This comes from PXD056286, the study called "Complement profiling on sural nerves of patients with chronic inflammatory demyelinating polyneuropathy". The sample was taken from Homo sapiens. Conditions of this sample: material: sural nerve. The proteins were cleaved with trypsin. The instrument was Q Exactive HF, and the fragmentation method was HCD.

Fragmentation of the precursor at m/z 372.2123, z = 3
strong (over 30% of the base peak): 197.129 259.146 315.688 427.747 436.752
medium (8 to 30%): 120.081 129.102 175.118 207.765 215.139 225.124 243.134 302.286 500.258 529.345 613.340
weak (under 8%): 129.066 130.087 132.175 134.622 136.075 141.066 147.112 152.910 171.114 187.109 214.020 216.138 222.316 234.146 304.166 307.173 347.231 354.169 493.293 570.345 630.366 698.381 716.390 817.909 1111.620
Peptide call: ELELLGRER, near certain
Modifications: none; Molecular formula: C47H83N15O16; Error: +0.8 ppm; Explained intensity: 66%; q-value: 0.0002; Order not fixed by the main ion series: E3-L4, G6-R7
Peak labels: 436.752: y7 2+; 427.747: y7-H2O 2+; 315.688: y5 2+; 259.146: y4 2+; 215.139: a2; 500.258: y4-NH3; 175.118: y1; 225.124: b2-H2O; 613.340: y5-NH3; 243.134: b2; 493.293: y8 2+; 630.366: y5; 354.169: b3-H2O; 304.166: y2; 171.114: int(LG); 307.173: y5-NH3 2+